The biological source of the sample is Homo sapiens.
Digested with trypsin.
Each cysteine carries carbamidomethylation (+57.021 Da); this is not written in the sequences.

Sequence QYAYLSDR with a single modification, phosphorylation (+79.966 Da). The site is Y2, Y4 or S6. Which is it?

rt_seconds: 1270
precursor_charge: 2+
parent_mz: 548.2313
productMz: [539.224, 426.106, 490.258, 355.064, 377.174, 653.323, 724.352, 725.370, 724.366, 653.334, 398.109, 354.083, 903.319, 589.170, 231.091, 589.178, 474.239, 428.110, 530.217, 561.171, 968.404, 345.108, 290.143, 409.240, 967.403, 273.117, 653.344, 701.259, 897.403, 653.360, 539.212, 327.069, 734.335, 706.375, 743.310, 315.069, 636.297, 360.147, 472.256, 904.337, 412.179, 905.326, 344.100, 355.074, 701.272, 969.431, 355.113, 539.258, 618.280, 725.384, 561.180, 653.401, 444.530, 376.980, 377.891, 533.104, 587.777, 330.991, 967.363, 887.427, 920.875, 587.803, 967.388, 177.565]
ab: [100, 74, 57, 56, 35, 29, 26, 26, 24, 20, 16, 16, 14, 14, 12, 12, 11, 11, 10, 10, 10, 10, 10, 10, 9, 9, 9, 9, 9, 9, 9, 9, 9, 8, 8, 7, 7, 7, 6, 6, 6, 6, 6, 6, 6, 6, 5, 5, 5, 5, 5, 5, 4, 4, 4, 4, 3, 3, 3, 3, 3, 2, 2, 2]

site: Y2 | peptide: QY(+79.97)AYLSDR. A fit to y(5)+ at 653.323 and y(6)+ at 724.366 is obtained with Y2 and not with Y4. Ion(s) y(3)+ at 377.174, y(4)+ at 490.258 and y(5)+ at 653.323: match for Y2, no match for S6.

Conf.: high, 99%
Assigned peaks:
* 539.224 = prec-H2O++
* 426.106 = b(3)-NH3+
* 490.258 = y(4)+
* 355.064 = b(2)-NH3+
* 377.174 = y(3)+
* 653.323 = y(5)+
* 724.366 = y(6)+
* 354.083 = b(2)-H2O+
* 903.319 = b(7)-H2O+
* 589.170 = b(4)-NH3+
* 290.143 = y(2)+
* 273.117 = y(2)-NH3+
* 636.297 = y(5)-NH3+
* 360.147 = y(3)-NH3+
* 472.256 = y(4)-H2O+
* 344.100 = a(2)+
* 701.272 = b(5)-H2O+
* 967.388 = y(7)+